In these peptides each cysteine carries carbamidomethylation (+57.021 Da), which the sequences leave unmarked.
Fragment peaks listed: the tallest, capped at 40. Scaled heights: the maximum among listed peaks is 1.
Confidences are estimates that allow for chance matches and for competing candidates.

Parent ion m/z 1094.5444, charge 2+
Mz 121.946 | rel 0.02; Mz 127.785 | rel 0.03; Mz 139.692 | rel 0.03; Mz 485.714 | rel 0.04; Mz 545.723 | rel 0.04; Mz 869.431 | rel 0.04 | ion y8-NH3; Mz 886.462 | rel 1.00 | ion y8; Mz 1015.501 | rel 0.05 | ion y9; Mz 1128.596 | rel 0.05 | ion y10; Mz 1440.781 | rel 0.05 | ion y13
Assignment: LSMDSDVAQIIEPPTSTQQK
Conf.: 60%

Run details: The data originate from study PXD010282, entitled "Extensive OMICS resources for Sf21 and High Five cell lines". Species in the dataset: Spodoptera frugiperda and Trichoplusia ni. The sample: strain: High Five; material: cells; extract: tryptic peptides, high pH reversed-phase prefractionated; method: MaxQuant Andromeda peak list, HCD FTMS. enzyme=trypsin. Fragments with a clear isotope pattern were recalculated as singly charged ions.